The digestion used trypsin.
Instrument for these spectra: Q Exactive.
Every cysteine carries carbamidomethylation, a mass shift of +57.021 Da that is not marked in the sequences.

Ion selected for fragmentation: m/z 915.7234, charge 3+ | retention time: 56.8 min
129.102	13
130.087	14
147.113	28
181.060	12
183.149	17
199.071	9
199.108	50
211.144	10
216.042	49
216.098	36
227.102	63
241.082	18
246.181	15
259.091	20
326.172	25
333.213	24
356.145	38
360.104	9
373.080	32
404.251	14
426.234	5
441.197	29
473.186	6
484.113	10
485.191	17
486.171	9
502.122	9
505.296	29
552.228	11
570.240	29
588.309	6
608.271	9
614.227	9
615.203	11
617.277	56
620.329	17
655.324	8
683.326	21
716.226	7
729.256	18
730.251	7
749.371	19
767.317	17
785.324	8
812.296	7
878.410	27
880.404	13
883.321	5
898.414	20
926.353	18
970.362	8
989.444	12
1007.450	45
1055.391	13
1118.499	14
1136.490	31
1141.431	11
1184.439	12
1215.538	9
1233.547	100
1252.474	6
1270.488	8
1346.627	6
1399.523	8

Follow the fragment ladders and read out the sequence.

Precursor (3+) at m/z 915.7234: neutral mass 2744.148 Da.

Take water plus a proton (19.018) as the start and read the y series from the C-terminus:
y1 147.113: +128.095 = K
y2 246.181: +99.068 = V
y3 333.213: +87.032 = S
y4 404.251: +71.038 = A
y5 505.296: +101.045 = T
y6 620.329: +115.033 = D
y7 749.371: +129.042 = E
y8 878.410: +129.039 = E
y9 1007.450: +129.040 = E
y10 1136.490: +129.040 = E
y11 1233.547: +97.057 = P
y12 1346.627: +113.080 = L/I
Mass difference, last y ion to MH+: 1398.53 = an unread stretch

From a start of one proton (1.007), the b ions read from the N-terminal end:
b2 216.098: +215.091 = a gap, perhaps N + T, or Q + S
b4 426.234: +210.136 = a gap, perhaps L/I + P
b(n) 785.324: +359.090 = an unread stretch
b(n) 898.414: +113.090 = L/I
b(n) 1270.488: +372.074 = an unread stretch
b(n) 1399.523: +129.035 = E

Sequence with mass gaps: <gap 215.091><gap 210.136><gap 359.090>L<gap 372.074>ELPEEEEDTASVK. Leu and Ile weigh the same, so both are written L.

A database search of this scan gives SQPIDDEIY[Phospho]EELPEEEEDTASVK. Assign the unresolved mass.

The gap of 215.091 is SQ, calculated 215.091.
The gap of 210.136 is PI, calculated 210.137.
The gap of 359.090 is DDE, calculated 359.096.
The gap of 372.074 is Y[Phospho]E, calculated 372.072.
Total: 2744.148 Da calculated, 2744.148 Da from the precursor.

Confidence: near certain
Matched peaks: 129.10 y1-H2O, 130.09 y1-NH3, 147.11 y1, 183.15 internal-PI-CO, 199.07 b2-NH3, 199.11 internal-PE-CO, 211.14 internal-PI, 216.04 imm. Y(ph), 216.10 b2, 227.10 internal-PE, 241.08 internal-EE-H2O, 246.18 y2, 259.09 internal-EE, 326.17 internal-PID, 333.21 y3, 356.15 internal-PEE, 360.10 internal-DDE, 373.08 internal-Y[Phospho]E, 404.25 y4, 426.23 b4, 441.20 internal-PIDD, 473.19 internal-IDDE, 484.11 internal-Y[Phospho]EE-H2O, 502.12 internal-Y[Phospho]EE, 505.30 y5, 570.24 internal-PIDDE, 608.27 y11-H2O^2+, 614.23 internal-PEEEE, 615.20 internal-EIY[Phospho]E, 617.28 y11^2+, 620.33 y6, 683.33 internal-PIDDEI, 729.26 internal-PEEEED, 749.37 y7, 767.32 b7-H2O, 785.32 b7, 878.41 y8, 880.40 b8-H2O, 898.41 b8, 989.44 y9-H2O, 1007.45 y9, 1136.49 y10, 1215.54 y11-H2O, 1233.55 y11, 1252.47 b10-H2O, 1270.49 b10, 1346.63 y12, 1399.52 b11